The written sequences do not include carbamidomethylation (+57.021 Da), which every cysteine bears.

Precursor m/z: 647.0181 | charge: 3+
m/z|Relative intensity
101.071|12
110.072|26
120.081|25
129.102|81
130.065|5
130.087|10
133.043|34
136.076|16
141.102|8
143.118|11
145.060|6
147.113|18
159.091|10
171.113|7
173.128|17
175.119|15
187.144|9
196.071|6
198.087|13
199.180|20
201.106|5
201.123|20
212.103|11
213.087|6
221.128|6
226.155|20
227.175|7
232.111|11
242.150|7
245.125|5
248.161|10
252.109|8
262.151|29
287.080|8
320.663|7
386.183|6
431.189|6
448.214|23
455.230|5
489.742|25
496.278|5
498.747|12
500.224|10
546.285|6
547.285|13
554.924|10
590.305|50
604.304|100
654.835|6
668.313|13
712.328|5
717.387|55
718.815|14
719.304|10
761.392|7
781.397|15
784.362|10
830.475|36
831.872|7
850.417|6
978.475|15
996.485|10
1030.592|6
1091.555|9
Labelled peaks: 175.119 y(1), 262.151 y(2), 448.214 y(4), 547.285 y(5), 604.304 y(6), 717.387 y(7), 830.475 y(8), 1030.592 y(10), 386.183 b(3), 500.224 b(4), 668.313 b(6), 781.397 b(7), 455.230 b(8)(2+), 996.485 b(9), 498.747 b(9)(2+), 245.125 y(2)-17, 431.189 y(4)-17, 978.475 b(9)-18, 489.742 b(9)-18(2+), 1091.555 b(10)-18, 546.285 b(10)-18(2+), 221.128 a(2), 143.118 internal LG-28, 171.113 internal LG, 173.128 internal SI-28, 199.180 internal II-28, 201.123 internal SI, 212.103 internal NP, 227.175 internal II, 242.150 internal IQ, 252.109 internal HN, 101.071 Imm-Q, 110.072 Imm-H, 120.081 Imm-F
Interpretation: TFHNPAIQSIILGVGESR
Confidence: 0.99
PTMs: none
Elemental formula: C86H139N25O26
Calculated monoisotopic mass: 1938.0323 Da
Matched intensity: 59%
Backbone bonds with an ion: 13 of 17
Protein: Uncharacterized protein (LOC106570873, A0ABM3CXL7)
Taxon: Salmo salar
Observed mass: 1938.032 Da
Order not shown by the fragments: T1-H3, P5-A6, G15-E16

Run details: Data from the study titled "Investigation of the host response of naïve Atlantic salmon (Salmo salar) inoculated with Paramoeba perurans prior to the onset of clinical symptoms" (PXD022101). The sample material stems from Salmo salar. The peptides result from digestion with trypsin. MS/MS on Q Exactive, fragmentation by HCD.